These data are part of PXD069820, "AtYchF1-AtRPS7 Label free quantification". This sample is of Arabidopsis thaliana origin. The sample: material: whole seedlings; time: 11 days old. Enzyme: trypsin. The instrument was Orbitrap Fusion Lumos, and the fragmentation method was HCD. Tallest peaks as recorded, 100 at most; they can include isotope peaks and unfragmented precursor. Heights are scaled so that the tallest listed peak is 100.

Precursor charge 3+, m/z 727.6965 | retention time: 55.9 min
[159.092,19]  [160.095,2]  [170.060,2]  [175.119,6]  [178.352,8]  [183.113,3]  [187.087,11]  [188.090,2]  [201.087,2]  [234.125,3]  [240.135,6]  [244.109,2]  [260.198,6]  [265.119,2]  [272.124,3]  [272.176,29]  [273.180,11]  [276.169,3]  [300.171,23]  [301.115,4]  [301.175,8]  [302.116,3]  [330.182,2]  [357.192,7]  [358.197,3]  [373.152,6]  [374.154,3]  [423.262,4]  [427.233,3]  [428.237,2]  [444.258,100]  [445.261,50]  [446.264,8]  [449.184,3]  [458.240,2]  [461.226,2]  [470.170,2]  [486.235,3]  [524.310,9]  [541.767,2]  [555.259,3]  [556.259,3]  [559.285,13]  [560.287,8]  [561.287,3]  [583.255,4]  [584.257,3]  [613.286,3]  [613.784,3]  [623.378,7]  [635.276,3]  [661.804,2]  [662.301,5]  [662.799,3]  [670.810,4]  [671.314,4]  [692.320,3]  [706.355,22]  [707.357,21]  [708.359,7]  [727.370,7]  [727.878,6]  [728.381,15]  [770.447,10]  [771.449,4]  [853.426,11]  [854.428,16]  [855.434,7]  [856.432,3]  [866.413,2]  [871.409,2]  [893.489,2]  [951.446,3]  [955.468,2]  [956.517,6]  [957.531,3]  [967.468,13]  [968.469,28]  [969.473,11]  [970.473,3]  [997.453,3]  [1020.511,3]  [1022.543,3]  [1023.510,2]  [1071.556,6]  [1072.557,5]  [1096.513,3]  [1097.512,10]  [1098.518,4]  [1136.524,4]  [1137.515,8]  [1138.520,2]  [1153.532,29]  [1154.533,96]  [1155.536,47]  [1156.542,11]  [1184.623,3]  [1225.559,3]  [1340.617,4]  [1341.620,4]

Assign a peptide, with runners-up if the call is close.
1. AAEEAHKEMLDWFVTYIK - 99%

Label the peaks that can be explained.
159.09 (immonium W); 160.10 (immonium W+i); 260.20 (y2); 272.12 (b3); 423.26 (y3); 524.31 (y4); 613.29 (b11²⁺); 613.78 (b11²⁺+i); 623.38 (y5); 770.45 (y6); 771.45 (y6+i); 866.41 (b8); 871.41 (b15-NH3²⁺); 955.47 (y15²⁺); 956.52 (y7); 997.45 (b9); 1071.56 (y8); 1072.56 (y8+i); 1184.62 (y9); 1225.56 (b11)
Another precursor seems to contribute: LWGENFFDPATR, 2+, precursor 726.85. Ions: 175.12 (y1); 276.17 (y2); 300.17 (b2); 357.19 (b3); 444.26 (y4); 486.24 (b4); 559.29 (y5); 706.36 (y6); 853.43 (y7); 967.47 (y8); 1096.51 (y9); 1153.53 (y10)